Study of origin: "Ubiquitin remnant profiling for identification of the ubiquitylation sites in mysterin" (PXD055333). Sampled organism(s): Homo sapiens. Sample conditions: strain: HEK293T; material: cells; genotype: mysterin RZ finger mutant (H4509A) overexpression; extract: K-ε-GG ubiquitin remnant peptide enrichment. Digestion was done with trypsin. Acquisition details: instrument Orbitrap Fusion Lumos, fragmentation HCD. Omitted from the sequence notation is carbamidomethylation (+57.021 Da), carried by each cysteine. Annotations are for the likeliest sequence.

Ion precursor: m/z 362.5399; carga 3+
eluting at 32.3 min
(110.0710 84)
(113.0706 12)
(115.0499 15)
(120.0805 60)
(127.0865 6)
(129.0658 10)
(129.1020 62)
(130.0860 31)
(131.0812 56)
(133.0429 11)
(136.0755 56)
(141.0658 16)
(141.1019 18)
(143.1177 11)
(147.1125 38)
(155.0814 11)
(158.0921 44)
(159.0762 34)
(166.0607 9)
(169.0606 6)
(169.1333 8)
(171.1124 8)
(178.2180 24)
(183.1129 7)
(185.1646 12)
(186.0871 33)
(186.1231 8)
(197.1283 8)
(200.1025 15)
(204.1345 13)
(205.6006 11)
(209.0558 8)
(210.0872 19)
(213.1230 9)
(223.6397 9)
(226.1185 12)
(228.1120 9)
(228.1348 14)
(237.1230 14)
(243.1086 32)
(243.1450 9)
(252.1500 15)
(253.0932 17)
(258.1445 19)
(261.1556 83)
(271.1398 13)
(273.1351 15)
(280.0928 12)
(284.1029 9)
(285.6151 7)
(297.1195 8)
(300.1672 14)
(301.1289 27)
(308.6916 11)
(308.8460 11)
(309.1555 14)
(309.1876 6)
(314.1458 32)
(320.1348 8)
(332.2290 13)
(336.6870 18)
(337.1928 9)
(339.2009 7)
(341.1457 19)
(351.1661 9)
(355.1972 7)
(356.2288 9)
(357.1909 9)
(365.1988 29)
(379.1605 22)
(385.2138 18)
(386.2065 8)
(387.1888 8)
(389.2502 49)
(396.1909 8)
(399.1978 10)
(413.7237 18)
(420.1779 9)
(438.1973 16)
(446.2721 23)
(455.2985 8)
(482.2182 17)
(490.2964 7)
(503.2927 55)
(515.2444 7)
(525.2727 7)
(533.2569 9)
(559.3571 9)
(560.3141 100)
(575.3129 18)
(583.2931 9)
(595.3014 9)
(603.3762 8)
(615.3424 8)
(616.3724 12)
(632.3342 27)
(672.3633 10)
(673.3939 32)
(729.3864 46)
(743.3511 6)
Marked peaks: y1 at 147.11, y2 at 204.13, y3 at 261.16, y3^2 at 131.08, y4 at 503.29, y4^2 at 252.15, y5 at 560.31, y6 at 673.39, b2 at 186.09, b3 at 243.11, b4 at 314.15, y1-18 at 129.10, y1-17 at 130.09, y2-18 at 186.12, y3-18 at 243.15, b2-17 at 169.06, b4-17 at 297.12, b5-17 at 396.19, a2 at 158.09, internal-AGA at 200.10, internal-GAV at 228.13
Best hit: NAGAVIGK[+114.0429]GGK, probability 0.99
PTMs: a diglycine remnant of ubiquitin on K8 | Chemical formula: C45H80N16O15 | Calculated mass: 1084.5989 Da | Mass error: -1.0 ppm | Share of listed intensity explained: 36% | Bonds covered: 9 of 10 | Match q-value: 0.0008 | Taxon: Homo sapiens | Measured neutral mass: 1084.598 Da | Residues whose order the peaks leave open: N1-A2